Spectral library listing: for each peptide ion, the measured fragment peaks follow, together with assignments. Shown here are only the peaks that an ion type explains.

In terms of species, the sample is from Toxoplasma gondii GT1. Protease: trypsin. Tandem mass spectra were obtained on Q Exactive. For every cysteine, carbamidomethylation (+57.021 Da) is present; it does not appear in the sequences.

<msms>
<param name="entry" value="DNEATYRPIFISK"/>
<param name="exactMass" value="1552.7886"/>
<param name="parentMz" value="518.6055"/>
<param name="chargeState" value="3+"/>
<mz>120.081 129.102 130.086 136.076 147.113 173.128 183.150 201.124 202.083 211.144 212.067 213.051 216.134 230.077 234.145 342.094 347.228 358.211 359.121 421.217 430.772 492.255 494.303 512.304 553.825 562.827 598.346 653.862 654.360 662.867 704.437 711.376</mz>
<I>74.7 81.6 37.6 37.0 53.5 8.1 8.7 9.5 13.5 7.1 16.7 25.6 23.4 57.0 89.5 40.5 21.2 16.3 10.0 6.7 11.1 7.1 16.7 50.2 9.1 100.0 59.7 9.1 13.7 26.0 18.7 9.7</I>
<ann>"imm. F" "y1-H2O" "y1-NH3" "imm. Y" "y1" "int. IS-CO" "int. PI-CO" "int. IS" "a2" "int. PI" "b2-H2O" "b2-NH3" "y2-H2O" "b2" "y2" "b3-NH3" "y3" "int. PIF" "b3" "int. TYR" "y7++" "int. ATYR" "y4" "y8++" "y9-H2O++" "y9++" "y10++" "y11-H2O++" "y11-NH3++" "y11++" "y6" "y12-NH3++"</ann>
</msms>
Certainty: 0.99

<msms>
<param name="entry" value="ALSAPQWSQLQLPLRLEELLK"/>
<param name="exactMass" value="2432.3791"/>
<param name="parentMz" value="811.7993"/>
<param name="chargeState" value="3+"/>
<mz>183.113 183.148 185.128 198.123 201.122 211.143 214.154 226.118 242.149 254.149 260.196 272.159 307.176 325.186 343.198 373.280 412.199 499.229 502.325 555.845 612.394 627.289 676.418 732.961 738.411 740.370 788.479 796.984 797.485 840.506 925.019 933.544 989.054 997.569 1037.592 1046.099 1081.623 1110.687 1125.139 1206.722 1334.796 1351.822 1464.907 1592.957 1680.007 1866.050</mz>
<I>4.1 5.5 29.7 6.6 4.3 4.3 7.3 47.4 7.0 59.9 8.8 26.0 3.5 25.5 3.5 8.5 14.9 3.7 9.2 7.1 3.9 5.5 5.5 9.5 5.7 6.9 4.2 5.8 7.1 35.7 5.7 64.0 12.3 13.6 8.4 100.0 8.7 34.0 20.7 3.7 5.5 13.1 8.9 4.6 9.0 5.2</I>
<ann>"int. LS-H2O" "int. LP-CO" "b2" "int. PQ-CO" "int. LS" "int. LP" "int. QL-CO" "int. PQ" "int. QL" "b3-H2O" "y2" "b3" "y5-H2O++" "b4-H2O" "b4" "y3" "int. PQW" "int. PQWS" "y4" "y9++" "y10++" "int. PQWSQ" "y11++" "y12++" "int. PLRLEE" "int. PQWSQL" "y13-NH3++" "y13++" "y13++ iso1" "y14++" "y15-NH3++" "y15++" "y16-NH3++" "y16++" "y17-NH3++" "y17++" "y18++" "y9" "y19++" "y10-NH3" "y11-NH3" "y11" "y12" "y13" "y14" "y15"</ann>
</msms>
Certainty: 0.99

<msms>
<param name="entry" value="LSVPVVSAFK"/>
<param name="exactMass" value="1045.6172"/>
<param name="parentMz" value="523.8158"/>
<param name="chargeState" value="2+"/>
<mz>84.081 86.097 120.081 129.102 130.086 147.112 159.113 169.097 169.133 173.128 183.112 187.107 197.128 201.123 277.156 282.180 294.182 296.195 365.218 374.222 383.226 405.215 452.250 454.263 551.318 601.333 650.388 729.429 747.438 846.518 933.531</mz>
<I>12.3 100.0 17.5 20.6 5.0 7.4 2.2 2.3 9.7 8.1 8.2 2.1 10.2 17.3 1.7 9.4 4.5 5.3 4.8 20.4 2.3 2.3 8.4 4.3 14.0 3.0 6.2 1.4 39.7 3.5 2.5</I>
<ann>"imm. K-NH3" "imm. L/I" "imm. F" "y1-H2O" "y1-NH3" "y1" "int. SV-CO" "int. SV-H2O" "int. VP-CO" "a2" "b2-H2O" "int. SV" "int. VP" "b2" "y2-NH3" "b3-H2O" "y2" "int. VPV" "y3" "y7++" "int. SVPV" "int. VSAF" "y4" "int. PVVSA" "y5" "int. PVVSAF" "y6" "y7-H2O" "y7" "y8" "y9"</ann>
</msms>
Certainty: 0.99

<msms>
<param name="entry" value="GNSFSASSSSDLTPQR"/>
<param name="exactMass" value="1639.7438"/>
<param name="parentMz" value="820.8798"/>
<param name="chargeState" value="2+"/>
<mz>120.081 159.077 172.072 175.119 207.113 226.118 235.108 241.093 259.104 383.202 388.159 400.231 475.192 476.181 501.280 546.231 564.237 609.289 614.363 729.395 816.420 903.455 972.473 990.482 1077.517 1130.536 1148.554 1217.569 1235.586 1382.646</mz>
<I>15.2 5.3 17.8 17.3 10.4 8.9 10.0 20.4 24.2 14.2 7.3 83.1 5.2 4.9 29.6 5.3 4.6 3.9 29.6 16.7 22.5 36.2 3.9 56.6 100.0 4.7 50.5 9.7 77.1 10.2</I>
<ann>"imm. F" "int. SA" "b2" "y1" "int. SF-CO" "int. PQ" "int. SF" "b3-H2O" "b3" "y3-NH3" "b4-H2O" "y3" "b5-H2O" "b5-NH3" "y4" "b6-H2O" "b6" "y12-H2O++" "y5" "y6" "y7" "y8" "y9-H2O" "y9" "y10" "y11-H2O" "y11" "y12-H2O" "y12" "y13"</ann>
</msms>
Certainty: 0.99

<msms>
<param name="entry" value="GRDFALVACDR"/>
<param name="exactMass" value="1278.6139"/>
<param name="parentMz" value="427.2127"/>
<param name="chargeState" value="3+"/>
<mz>112.087 120.081 133.043 143.118 158.092 171.112 175.119 197.104 214.129 217.079 232.075 261.111 273.118 276.065 290.145 310.645 329.154 433.151 448.233 450.175 476.223 504.187 519.267 521.214 547.263 620.281 632.353 660.346 731.418 733.367 759.411</mz>
<I>3.2 17.2 4.2 6.0 5.2 3.9 51.2 3.1 2.6 2.5 2.3 2.6 3.9 2.5 6.3 1.8 9.1 4.4 24.7 31.7 9.7 5.1 26.5 100.0 61.0 45.8 32.8 66.3 4.9 7.2 5.5</I>
<ann>"imm. R-NH3" "imm. F" "imm. C(cam)" "int. VA-CO" "y1-NH3" "int. VA" "y1" "b2-NH3" "b2" "y3-NH3++" "int. AC" "y4++" "y2-NH3" "int. CD" "y2" "y5++" "b3" "y3-NH3" "a4" "y3" "b4" "y4-NH3" "a5" "y4" "b5" "y5" "a6" "b6" "a7" "y6" "b7"</ann>
</msms>
Certainty: 0.99